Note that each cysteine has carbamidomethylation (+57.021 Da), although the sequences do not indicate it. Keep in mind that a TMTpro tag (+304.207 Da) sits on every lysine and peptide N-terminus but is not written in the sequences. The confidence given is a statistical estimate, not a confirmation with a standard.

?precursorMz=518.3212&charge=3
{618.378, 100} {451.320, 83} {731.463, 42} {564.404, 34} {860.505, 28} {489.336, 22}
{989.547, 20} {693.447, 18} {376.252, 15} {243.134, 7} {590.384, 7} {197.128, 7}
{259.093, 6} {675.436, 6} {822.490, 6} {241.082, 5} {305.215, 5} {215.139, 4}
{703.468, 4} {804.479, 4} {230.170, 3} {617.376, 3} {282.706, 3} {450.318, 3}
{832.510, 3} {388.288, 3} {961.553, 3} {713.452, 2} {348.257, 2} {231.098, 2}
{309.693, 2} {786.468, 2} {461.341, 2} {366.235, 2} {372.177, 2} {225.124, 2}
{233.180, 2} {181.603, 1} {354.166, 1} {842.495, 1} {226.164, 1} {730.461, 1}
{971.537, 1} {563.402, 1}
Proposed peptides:
  ALELEELK: almost certain, 99%
Monoisotopic mass: 1551.9369 Da | Precursor mass error: +3.1 ppm | Share of listed intensity explained: 94% | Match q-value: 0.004 | Organism: Mus musculus | Neutral mass: 1551.942 Da | Peptide ends: one end was not made by the enzyme
Peak identities: internal LE-28 at 215.139; internal LE-18 at 225.124; y1^2 at 226.164; internal EE-28 at 231.098; internal EE-18 at 241.082; internal LE at 243.134; internal EE at 259.093; y2^2 at 282.706; intact tag at 305.215; a1 at 348.257; internal ELE-18 at 354.166; internal ELE at 372.177; b1 at 376.252; y1 at 451.320; a2 at 461.341; b2 at 489.336; y2 at 564.404; a3 at 590.384; b3 at 618.378; y3-18 at 675.436; y3 at 693.447; a4 at 703.468; b4-18 at 713.452; b4 at 731.463; y4-18 at 804.479; y4 at 822.490; a5 at 832.510; b5-18 at 842.495; b5 at 860.505; a6 at 961.553; b6-18 at 971.537; b6 at 989.547

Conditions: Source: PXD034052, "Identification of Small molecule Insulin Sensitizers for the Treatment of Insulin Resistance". The analysed material came from Mus musculus. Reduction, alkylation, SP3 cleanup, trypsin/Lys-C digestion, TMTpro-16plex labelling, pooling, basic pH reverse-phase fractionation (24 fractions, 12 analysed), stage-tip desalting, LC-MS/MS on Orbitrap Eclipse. Sample conditions: multiplex: pooled TMTpro-16plex channels of mixed experimental conditions. The proteins underwent trypsin digestion. Spectra were acquired by HCD fragmentation; the instrument was Orbitrap Eclipse.